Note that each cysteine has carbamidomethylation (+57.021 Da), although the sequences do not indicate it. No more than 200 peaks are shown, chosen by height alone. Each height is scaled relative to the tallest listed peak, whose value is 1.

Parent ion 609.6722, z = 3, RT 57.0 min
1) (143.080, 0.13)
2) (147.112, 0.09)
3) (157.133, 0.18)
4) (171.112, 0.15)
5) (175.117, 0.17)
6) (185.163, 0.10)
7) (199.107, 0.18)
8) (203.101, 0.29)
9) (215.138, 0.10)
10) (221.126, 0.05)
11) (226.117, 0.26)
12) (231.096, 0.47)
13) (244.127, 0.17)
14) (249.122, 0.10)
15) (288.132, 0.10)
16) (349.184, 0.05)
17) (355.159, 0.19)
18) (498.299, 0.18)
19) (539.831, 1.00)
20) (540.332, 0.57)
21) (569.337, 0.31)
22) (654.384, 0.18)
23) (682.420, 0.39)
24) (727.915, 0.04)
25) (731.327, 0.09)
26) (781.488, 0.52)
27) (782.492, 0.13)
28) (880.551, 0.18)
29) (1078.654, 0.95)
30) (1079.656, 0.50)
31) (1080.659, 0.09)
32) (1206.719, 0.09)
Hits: {"AATEFTGAPTVVLAHTIK": 0.99}
Modified residues: none; Monoisotopic mass: 1825.9938 Da; Error: +0.5 ppm; Neutral mass: 1825.995 Da
Fragment assignments:
mz,ion
143.08,b2+
147.11,y1+
171.11,int PT-CO
199.11,int PT
203.10,int TE-CO
215.14,int TI
221.13,int FT-CO
226.12,b3-H2O+
231.10,int TE
244.13,b3+
249.12,int FT
355.16,b4-H2O+
498.30,y4+
539.83,y10++
540.33,y10++ isotope
569.34,y5+
654.38,y13++
682.42,y6+
727.92,y14++
731.33,b8-H2O+
781.49,y7+
782.49,y7+ isotope
880.55,y8+
1078.65,y10+
1079.66,y10+ isotope
1080.66,y10+ 2nd isotope
1206.72,y12+

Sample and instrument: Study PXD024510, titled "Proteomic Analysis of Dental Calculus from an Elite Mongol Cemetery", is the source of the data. Recorded for this sample: organism: Homo sapiens; material: dental calculus (archaeological); extract: SP3 protein extraction, trypsin digest. Peptides were produced with trypsin as the protease. Spectrometer: Q Exactive.